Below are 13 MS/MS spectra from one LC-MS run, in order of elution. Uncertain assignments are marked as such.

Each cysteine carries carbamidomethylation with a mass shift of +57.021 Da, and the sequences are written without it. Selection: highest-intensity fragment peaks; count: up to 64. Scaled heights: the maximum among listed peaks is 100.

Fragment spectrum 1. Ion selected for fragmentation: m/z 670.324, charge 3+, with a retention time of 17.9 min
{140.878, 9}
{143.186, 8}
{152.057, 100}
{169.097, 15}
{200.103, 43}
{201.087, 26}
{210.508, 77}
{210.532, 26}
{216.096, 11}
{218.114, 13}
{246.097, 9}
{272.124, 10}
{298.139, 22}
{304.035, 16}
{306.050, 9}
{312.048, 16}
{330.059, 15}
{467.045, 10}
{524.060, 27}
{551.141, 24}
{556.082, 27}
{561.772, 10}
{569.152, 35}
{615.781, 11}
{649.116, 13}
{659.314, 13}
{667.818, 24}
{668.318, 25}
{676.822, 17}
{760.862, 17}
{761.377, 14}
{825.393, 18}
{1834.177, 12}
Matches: {"AEEHKVNGVEGTTPAEAAQA": 0.90}
Monoisotopic mass: 2007.9498 Da
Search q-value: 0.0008
Protein: CS domain-containing protein (TGME49_321520, A0A125YQ87)
Protein positions: 207-226
Fragment assignments: 218.114 (y2); 201.087 (b2); 676.822 (b13²⁺); 825.393 (b16²⁺); 200.103 (y2-H2O); 272.124 (y3-NH3); 667.818 (b13-H2O²⁺); 668.318 (b13-NH3²⁺); 298.139 (int(PAE))

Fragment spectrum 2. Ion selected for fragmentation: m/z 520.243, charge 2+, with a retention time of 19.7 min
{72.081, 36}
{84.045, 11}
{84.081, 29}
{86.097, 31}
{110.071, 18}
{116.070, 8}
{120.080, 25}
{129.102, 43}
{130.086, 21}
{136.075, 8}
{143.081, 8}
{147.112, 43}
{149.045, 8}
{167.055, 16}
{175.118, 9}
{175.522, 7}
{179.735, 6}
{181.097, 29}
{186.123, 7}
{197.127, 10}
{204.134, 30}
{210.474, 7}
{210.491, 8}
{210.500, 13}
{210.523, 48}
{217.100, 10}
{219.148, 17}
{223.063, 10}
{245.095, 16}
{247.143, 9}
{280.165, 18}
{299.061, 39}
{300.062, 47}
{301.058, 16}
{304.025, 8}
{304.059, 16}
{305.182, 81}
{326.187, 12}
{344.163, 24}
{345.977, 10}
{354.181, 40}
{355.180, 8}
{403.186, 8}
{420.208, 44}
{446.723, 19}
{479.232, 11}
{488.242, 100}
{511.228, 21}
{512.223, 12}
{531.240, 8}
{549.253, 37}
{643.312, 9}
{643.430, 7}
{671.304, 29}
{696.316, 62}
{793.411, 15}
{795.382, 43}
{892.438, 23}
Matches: {"M[Oxidation]PVFEDTGK": 0.99}
Monoisotopic mass: 1038.4692 Da
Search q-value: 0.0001
Protein: RNA recognition motif-containing protein (TGME49_291930, A0A125YWS3)
Protein positions: 589-597
Fragment assignments: 147.112 (y1); 204.134 (y2); 305.182 (y3); 420.208 (y4); 549.253 (y5); 696.316 (y6); 795.382 (y7); 892.438 (y8); 446.723 (y8²⁺); 245.095 (b2); 344.163 (b3); 129.102 (y1-H2O); 130.086 (y1-NH3); 186.123 (y2-H2O); 531.240 (y5-H2O); 181.097 (b2-CH4SO); 280.165 (b3-CH4SO); 671.304 (b6-CH4SO); 217.100 (a2); 488.242 (precursor-CH4SO²⁺); 197.127 (int(PV)); 219.148 (int(VF-CO)); 247.143 (int(VF)); 72.081 (Imm-V); 84.045 (Imm-E-H2O); 84.081 (Imm-K-NH3); 120.080 (Imm-F)

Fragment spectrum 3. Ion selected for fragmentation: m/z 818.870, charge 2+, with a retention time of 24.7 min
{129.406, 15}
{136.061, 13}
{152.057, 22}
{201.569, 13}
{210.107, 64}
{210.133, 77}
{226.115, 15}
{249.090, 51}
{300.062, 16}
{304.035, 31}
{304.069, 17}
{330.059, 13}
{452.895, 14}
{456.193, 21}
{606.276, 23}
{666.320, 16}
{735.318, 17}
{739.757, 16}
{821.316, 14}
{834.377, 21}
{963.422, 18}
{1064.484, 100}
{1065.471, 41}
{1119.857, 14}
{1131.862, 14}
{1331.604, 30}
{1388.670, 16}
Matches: {"M[Oxidation]TGPAVTEVEGSAEDK": 0.90}
Monoisotopic mass: 1635.7298 Da
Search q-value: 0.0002
Protein: Protein disulfide-isomerase (pdi, Q9BLM8)
Protein positions: 132-147
Fragment assignments: 606.276 (y6); 735.318 (y7); 834.377 (y8); 963.422 (y9); 1064.484 (y10); 666.320 (y13²⁺); 1388.670 (y14); 249.090 (b2); 456.193 (b5-H2O)

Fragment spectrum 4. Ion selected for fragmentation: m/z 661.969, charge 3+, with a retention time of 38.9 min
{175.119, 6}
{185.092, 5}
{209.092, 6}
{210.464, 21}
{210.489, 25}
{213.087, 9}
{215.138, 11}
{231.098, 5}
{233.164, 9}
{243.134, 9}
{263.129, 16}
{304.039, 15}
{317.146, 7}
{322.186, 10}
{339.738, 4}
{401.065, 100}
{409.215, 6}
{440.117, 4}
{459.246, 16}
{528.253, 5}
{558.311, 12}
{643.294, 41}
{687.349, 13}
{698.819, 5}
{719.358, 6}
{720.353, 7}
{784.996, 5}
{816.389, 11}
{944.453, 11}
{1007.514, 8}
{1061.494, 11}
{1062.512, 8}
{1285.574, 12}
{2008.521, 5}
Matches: {"EPLETEPDEQEEVHFR": 0.99}
Monoisotopic mass: 1982.8858 Da
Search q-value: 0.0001
Protein: Dense granule protein 7 (GRA7, O00933)
Protein positions: 86-101
Fragment assignments: 175.119 (y1); 322.186 (y2); 459.246 (y3); 558.311 (y4); 687.349 (y5); 816.389 (y6); 944.453 (y7); 1285.574 (y10); 643.294 (y10²⁺); 528.253 (y8-H2O²⁺); 698.819 (y11-H2O²⁺); 209.092 (b2-H2O)

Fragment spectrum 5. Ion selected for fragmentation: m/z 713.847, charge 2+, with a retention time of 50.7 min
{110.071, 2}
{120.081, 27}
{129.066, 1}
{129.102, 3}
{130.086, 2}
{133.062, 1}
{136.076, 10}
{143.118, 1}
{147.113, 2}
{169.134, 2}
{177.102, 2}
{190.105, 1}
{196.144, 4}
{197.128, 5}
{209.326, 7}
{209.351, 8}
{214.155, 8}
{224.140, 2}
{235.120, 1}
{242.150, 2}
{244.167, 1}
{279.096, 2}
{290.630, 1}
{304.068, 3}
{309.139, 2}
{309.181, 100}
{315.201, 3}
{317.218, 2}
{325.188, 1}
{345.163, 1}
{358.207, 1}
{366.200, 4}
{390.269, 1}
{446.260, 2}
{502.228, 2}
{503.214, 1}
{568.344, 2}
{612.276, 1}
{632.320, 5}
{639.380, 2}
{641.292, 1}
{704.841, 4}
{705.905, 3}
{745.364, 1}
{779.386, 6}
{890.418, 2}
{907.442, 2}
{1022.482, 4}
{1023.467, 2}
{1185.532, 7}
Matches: {"QIYDQFGEEGLK": 0.99}
Monoisotopic mass: 1425.6776 Da
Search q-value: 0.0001
Protein: Heat shock protein 40, putative (TGME49_265310, A0A125YIC6)
Protein positions: 66-77
Fragment assignments: 147.113 (y1); 317.218 (y3); 446.260 (y4); 632.320 (y6); 779.386 (y7); 907.442 (y8); 1022.482 (y9); 1185.532 (y10); 242.150 (b2); 129.102 (y1-H2O); 130.086 (y1-NH3); 890.418 (y8-NH3); 641.292 (y11-NH3²⁺); 224.140 (b2-H2O); 502.228 (b4-H2O); 503.214 (b4-NH3); 214.155 (a2); 704.841 (precursor-H2O²⁺); 120.081 (Imm-F); 136.076 (Imm-Y)

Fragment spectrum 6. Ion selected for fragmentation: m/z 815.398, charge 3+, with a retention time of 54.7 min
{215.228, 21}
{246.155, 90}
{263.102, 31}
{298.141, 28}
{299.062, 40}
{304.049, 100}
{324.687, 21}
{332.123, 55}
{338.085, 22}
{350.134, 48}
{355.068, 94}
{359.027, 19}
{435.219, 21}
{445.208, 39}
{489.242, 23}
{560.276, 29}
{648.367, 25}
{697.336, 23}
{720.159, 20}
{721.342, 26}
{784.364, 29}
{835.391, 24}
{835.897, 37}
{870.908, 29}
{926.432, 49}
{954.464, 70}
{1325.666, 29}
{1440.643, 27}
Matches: {"FDSLIQATQDGTNVGISHAGADAR": 0.90}
Monoisotopic mass: 2443.1728 Da
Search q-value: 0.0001
Protein: Methionine aminopeptidase 2 (TGME49_305460, A0A125YP69)
Protein positions: 268-291
Fragment assignments: 246.155 (y2); 489.242 (y5); 560.276 (y6); 697.336 (y7); 784.364 (y8); 954.464 (y10); 1325.666 (y14); 835.391 (y17²⁺); 870.908 (y18²⁺); 263.102 (b2); 350.134 (b3); 926.432 (y19-NH3²⁺); 332.123 (b3-H2O); 445.208 (b4-H2O); 835.897 (y17²⁺ M+1)

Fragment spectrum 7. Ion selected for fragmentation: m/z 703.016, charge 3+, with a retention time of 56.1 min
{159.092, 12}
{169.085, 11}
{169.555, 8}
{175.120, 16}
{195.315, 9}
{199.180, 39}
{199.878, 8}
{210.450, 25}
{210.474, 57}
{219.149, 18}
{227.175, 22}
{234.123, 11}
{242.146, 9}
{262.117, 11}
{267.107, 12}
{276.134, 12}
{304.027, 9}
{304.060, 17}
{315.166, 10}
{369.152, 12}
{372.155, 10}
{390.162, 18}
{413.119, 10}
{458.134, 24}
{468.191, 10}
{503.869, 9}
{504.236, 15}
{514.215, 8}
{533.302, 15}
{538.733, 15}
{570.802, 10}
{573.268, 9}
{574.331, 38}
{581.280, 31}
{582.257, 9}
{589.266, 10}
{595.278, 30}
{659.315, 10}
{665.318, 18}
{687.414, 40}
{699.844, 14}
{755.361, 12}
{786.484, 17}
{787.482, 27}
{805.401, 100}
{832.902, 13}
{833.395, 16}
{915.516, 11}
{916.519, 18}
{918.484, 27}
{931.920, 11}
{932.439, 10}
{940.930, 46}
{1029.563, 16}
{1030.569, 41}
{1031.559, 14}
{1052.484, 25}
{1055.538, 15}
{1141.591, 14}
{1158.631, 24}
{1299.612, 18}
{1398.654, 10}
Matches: {"ILSEHEVEDHLTSIAERE": 0.90}
Monoisotopic mass: 2106.0229 Da
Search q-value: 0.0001
Protein: Proteasome subunit alpha1, putative (TGME49_242290, A0A125YL91)
Protein positions: 236-253
Fragment assignments: 504.236 (y4); 805.401 (y7); 918.484 (y8); 1055.538 (y9); 1299.612 (y11); 699.844 (y12²⁺); 940.930 (y16²⁺); 665.318 (y17³⁺); 227.175 (b2); 1052.484 (b9); 595.278 (b10²⁺); 755.361 (y13-H2O²⁺); 931.920 (y16-H2O²⁺); 199.180 (a2)

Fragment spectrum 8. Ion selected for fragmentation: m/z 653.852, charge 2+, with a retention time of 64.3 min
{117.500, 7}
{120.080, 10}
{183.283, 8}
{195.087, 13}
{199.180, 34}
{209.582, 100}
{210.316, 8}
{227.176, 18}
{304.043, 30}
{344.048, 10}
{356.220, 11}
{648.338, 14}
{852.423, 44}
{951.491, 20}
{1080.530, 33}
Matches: {"LIEVGFSGLSER": 0.90}
Monoisotopic mass: 1305.6929 Da
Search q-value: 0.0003
Protein: Glycylpeptide N-tetradecanoyltransferase (TGME49_209160, A0A125YVL2)
Protein positions: 273-284
Fragment assignments: 648.338 (y6); 852.423 (y8); 951.491 (y9); 1080.530 (y10); 227.176 (b2); 356.220 (b3); 199.180 (a2); 120.080 (Imm-F)

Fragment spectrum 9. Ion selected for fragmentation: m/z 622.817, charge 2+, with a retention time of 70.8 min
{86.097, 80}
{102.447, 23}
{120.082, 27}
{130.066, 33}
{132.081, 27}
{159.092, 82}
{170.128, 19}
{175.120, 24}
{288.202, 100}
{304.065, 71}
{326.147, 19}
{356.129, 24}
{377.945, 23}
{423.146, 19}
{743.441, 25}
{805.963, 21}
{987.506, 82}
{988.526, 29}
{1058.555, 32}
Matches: {"WADENILDLR": 0.99}
Monoisotopic mass: 1243.6197 Da
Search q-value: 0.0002
Protein: Trehalose-phosphatase (TGME49_297720, S8FBG9)
Protein positions: 719-728
Fragment assignments: 175.120 (y1); 288.202 (y2); 743.441 (y6); 987.506 (y8); 1058.555 (y9); 86.097 (Imm-L/I); 159.092 (Imm-W)

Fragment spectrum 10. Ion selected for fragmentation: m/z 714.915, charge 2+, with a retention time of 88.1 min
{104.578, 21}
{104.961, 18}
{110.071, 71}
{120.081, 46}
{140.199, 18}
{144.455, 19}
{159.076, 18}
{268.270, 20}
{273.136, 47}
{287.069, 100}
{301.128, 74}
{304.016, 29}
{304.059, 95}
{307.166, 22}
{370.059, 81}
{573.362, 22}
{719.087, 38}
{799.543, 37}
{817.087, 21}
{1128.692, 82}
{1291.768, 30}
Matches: {"HYTLDLLLTALR": 0.90}
Monoisotopic mass: 1427.8136 Da
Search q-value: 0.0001
Protein: Ubiquitin conjugating enzyme E2, putative (TGME49_310040, S8GCV6)
Protein positions: 168-179
Fragment assignments: 573.362 (y5); 799.543 (y7); 1128.692 (y10); 1291.768 (y11); 301.128 (b2); 273.136 (a2); 110.071 (Imm-H)

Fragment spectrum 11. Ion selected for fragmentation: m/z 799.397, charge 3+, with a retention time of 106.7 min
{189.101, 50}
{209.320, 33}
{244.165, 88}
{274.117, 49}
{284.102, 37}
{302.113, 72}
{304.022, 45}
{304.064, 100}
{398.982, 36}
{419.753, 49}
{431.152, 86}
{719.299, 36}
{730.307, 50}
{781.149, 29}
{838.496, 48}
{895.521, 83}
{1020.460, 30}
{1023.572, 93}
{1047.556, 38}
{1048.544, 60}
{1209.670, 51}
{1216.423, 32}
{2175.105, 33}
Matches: {"DWEVEALESQWGAGPDGLVLPK": 0.90}
Monoisotopic mass: 2395.1696 Da
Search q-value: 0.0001
Protein: Uncharacterized protein (TGME49_230940, S8F2W9)
Protein positions: 259-280
Fragment assignments: 244.165 (y2); 838.496 (y8); 419.753 (y8²⁺); 895.521 (y9); 1023.572 (y11); 1209.670 (y12); 302.113 (b2); 431.152 (b3); 730.307 (b6); 284.102 (b2-H2O); 274.117 (a2)

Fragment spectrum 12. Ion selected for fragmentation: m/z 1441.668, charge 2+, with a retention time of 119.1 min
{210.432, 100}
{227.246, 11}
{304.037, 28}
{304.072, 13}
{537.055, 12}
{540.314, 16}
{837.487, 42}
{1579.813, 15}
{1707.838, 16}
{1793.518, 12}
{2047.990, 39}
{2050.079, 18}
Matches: {"M[Oxidation]DGTANETPLEEFSWSSFPSIFFVK": 0.60}
Fragment assignments: 540.314 (y4); 837.487 (y7); 1707.838 (y14)

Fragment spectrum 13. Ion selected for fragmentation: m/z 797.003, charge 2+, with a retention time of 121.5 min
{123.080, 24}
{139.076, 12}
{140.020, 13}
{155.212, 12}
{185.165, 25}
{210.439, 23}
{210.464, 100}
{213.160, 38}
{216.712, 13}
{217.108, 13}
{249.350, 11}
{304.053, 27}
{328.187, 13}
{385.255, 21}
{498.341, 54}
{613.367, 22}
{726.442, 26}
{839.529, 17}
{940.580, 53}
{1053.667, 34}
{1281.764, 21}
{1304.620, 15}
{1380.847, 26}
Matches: {"LVVDLLTLLDLPLR": 0.99}
Monoisotopic mass: 1591.9913 Da
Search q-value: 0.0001
Protein: Cytosolic Fe-S cluster assembly factor NUBP1 homolog (TGME49_280730, A0A125YQ56)
Protein positions: 394-407
Fragment assignments: 385.255 (y3); 498.341 (y4); 613.367 (y5); 726.442 (y6); 839.529 (y7); 940.580 (y8); 1053.667 (y9); 1281.764 (y11); 1380.847 (y12); 213.160 (b2); 185.165 (a2); 328.187 (int(VDL))

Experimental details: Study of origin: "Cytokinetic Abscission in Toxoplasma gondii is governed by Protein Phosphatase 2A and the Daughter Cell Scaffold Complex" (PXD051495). Taxon: Toxoplasma gondii. The study characterizes a predicted protein phosphatase 2A complex (PP2A-2) and Daughter Cell Scaffold proteins needed for cytokinetic abscission in Toxoplasma gondii tachyzoites. Co-immunoprecipitation of epitope-tagged PP2A-A2 (myc) and PP2A-C2 (Ty) from conditional knockdown strains, with the parental DiCre strain as control, was analysed by mass spectrometry to find interacting partners, in one biological replicate; the soluble input fraction was also analysed. The protein sample was treated with trypsin for digestion. Tandem mass spectra were obtained on Q Exactive HF.